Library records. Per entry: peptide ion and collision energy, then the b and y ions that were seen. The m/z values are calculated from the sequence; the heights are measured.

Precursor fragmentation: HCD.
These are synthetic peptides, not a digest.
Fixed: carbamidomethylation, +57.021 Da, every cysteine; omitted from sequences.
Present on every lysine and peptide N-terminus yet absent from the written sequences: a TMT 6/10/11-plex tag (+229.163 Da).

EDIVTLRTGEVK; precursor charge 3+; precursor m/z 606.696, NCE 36
[359.21, 25] = b1,
[376.28, 88] = y1,
[474.24, 100] = b2,
[475.34, 50] = y2,
[528.82, 25] = b7^2,
[587.32, 50] = b3,
[604.39, 12] = y3,
[616.38, 12] = y9^2,
[661.41, 38] = y4,
[672.37, 25] = b10^2,
[672.92, 62] = y10^2,
[686.39, 38] = b4,
[730.44, 12] = y11^2,
[762.46, 38] = y5,
[787.44, 25] = b5

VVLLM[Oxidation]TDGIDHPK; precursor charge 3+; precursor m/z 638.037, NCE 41
[237.17, 3] = y2^2,
[305.70, 5] = y3^2,
[329.24, 19] = b1,
[363.21, 2] = y4^2,
[376.28, 21] = y1,
[428.31, 28] = b2,
[448.26, 3] = y6^2,
[473.33, 100] = y2,
[505.78, 1] = y7^2,
[541.39, 40] = b3,
[610.39, 7] = y3,
[654.48, 27] = b4,
[725.41, 4] = y4,
[801.51, 2] = b5,
[895.52, 1] = y6,
[1074.61, 1] = b8

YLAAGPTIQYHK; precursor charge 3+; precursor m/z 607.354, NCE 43
[257.17, 30] = y2^2,
[338.70, 4] = y3^2,
[376.28, 100] = y1,
[393.23, 35] = b1,
[506.32, 43] = b2,
[513.33, 57] = y2,
[577.35, 75] = b3,
[648.39, 57] = b4,
[676.40, 25] = y3,
[705.41, 92] = b5,
[804.46, 9] = y4,
[903.51, 17] = b7,
[917.54, 3] = y5

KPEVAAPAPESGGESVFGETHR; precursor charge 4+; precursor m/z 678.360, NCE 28
[175.12, 3] = y1,
[300.15, 1] = y5^2,
[312.18, 2] = y2,
[373.68, 11] = y6^2,
[413.23, 5] = y3,
[423.22, 1] = y7^2,
[466.73, 6] = y8^2,
[492.32, 4] = b5^2,
[527.84, 26] = b6^2,
[542.27, 2] = y4,
[559.76, 3] = y10^2,
[576.36, 4] = b7^2,
[587.43, 2] = b1,
[588.28, 5] = y11^2,
[599.29, 28] = y5,
[600.28, 6] = y18^3,
[611.88, 100] = b8^2,
[631.79, 5] = y12^2,
[724.93, 30] = b10^2,
[744.84, 9] = y14^2,
[746.36, 46] = y6,
[768.45, 10] = b11^2,
[796.96, 9] = b12^2,
[825.47, 12] = b13^2,
[845.43, 10] = y7,
[889.99, 10] = b14^2,
[932.46, 12] = y8,
[983.04, 2] = b16^2,
[1054.67, 4] = b6,
[1061.50, 3] = y9,
[1062.50, 1] = y21^2,
[1118.52, 2] = y10,
[1175.54, 4] = y11,
[1222.76, 2] = b8,
[1262.58, 4] = y12